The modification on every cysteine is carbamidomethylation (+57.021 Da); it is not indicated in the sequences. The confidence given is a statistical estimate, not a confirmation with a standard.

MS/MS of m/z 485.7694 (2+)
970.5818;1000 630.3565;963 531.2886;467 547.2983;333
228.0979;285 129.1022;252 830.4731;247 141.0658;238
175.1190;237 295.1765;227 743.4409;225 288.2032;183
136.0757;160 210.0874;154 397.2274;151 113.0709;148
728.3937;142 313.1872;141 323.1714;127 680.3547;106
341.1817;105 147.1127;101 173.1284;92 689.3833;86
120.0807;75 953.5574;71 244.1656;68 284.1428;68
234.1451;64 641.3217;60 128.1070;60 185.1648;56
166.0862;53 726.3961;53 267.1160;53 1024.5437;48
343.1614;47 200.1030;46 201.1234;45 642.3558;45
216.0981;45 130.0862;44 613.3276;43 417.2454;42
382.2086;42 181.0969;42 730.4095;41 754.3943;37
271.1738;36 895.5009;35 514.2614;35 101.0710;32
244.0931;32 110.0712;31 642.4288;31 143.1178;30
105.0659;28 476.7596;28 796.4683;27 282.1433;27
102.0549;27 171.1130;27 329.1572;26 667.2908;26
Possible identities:
#1 (+26)-GGSIVNEIR [leaning, 80%]
Precursor neutral mass: 969.524 Da
Fragment matches:
970.5818;1000[?] 630.3565;963[y5] 531.2886;467[y4] 547.2983;333[?]
228.0979;285[b3] 129.1022;252[?] 830.4731;247[y7] 141.0658;238[b2]
175.1190;237[y1] 295.1765;227[?] 743.4409;225[y6] 288.2032;183[y2]
136.0757;160[?] 210.0874;154[b3-H2O] 397.2274;151[?] 113.0709;148[a2]
728.3937;142[?] 313.1872;141[a4] 323.1714;127[b4-H2O] 680.3547;106[?]
341.1817;105[b4] 147.1127;101[?] 173.1284;92[internal SI-CO] 689.3833;86[?]
120.0807;75[?] 953.5574;71[?] 244.1656;68[?] 284.1428;68[?]
234.1451;64[?] 641.3217;60[?] 128.1070;60[?] 185.1648;56[?]
166.0862;53[?] 726.3961;53[?] 267.1160;53[?] 1024.5437;48[?]
343.1614;47[internal VNE] 200.1030;46[a3] 201.1234;45[internal SI] 642.3558;45[?]
216.0981;45[internal NE-CO] 130.0862;44[?] 613.3276;43[y5-NH3] 417.2454;42[y3]
382.2086;42[?] 181.0969;42[?] 730.4095;41[?] 754.3943;37[?]
271.1738;36[y2-NH3] 895.5009;35[?] 514.2614;35[y4-NH3] 101.0710;32[?]
244.0931;32[internal NE] 110.0712;31[?] 642.4288;31[?] 143.1178;30[?]
105.0659;28[?] 476.7596;28[precursor-H2O(2+)] 796.4683;27[?] 282.1433;27[?]
102.0549;27[imm(E)] 171.1130;27[?] 329.1572;26[?] 667.2908;26[?]

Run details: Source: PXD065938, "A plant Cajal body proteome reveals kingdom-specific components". The sample derives from Nicotiana benthamiana. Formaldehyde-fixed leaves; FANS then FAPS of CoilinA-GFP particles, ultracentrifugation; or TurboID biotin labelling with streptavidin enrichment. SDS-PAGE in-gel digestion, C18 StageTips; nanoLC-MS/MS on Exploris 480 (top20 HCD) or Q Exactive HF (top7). Proteolytic enzyme: trypsin. Fragment peaks have been charge-reduced to 1+ wherever their charge could be determined.